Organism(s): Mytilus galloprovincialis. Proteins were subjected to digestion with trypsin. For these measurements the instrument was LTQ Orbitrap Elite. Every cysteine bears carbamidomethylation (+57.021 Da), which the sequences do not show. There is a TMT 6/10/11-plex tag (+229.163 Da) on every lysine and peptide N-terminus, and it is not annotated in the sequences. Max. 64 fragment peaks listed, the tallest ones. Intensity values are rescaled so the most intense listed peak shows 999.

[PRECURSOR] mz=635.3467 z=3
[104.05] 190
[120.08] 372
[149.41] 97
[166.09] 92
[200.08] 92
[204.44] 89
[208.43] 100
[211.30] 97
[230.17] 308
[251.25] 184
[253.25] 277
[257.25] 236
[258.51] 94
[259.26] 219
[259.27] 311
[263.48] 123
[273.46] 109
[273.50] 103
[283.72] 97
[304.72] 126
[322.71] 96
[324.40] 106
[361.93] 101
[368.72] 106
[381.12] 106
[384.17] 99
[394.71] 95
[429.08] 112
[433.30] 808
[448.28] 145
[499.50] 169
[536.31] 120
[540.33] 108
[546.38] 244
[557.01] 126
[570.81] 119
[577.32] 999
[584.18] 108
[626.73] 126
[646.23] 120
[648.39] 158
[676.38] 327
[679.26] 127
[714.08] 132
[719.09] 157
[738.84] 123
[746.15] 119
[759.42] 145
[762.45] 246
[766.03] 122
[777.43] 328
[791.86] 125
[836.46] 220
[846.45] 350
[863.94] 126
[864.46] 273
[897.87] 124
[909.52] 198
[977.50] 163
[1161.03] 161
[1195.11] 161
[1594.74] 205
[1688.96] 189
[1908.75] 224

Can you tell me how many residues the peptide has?
Number of residues: 13.

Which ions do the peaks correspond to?
y2 at 433.30, y3 at 546.38, y5 at 762.45, y6 at 909.52, b2 at 448.28, b3 at 577.32, b4 at 676.38, b5 at 777.43, b6 at 864.46, b5-H2O at 759.42, b6-H2O at 846.45, b7-H2O at 977.50, a4 at 648.39, M immonium at 104.05, F immonium at 120.08, whole tag at 230.17

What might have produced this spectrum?
AFEVTSMFSELGK [confident, 99%]

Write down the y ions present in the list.
y2, y3, y5 and y6.

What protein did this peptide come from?
Endothelin-converting enzyme 1 (MGAL_10B047999, A0A8B6EW32), residues 575 to 587.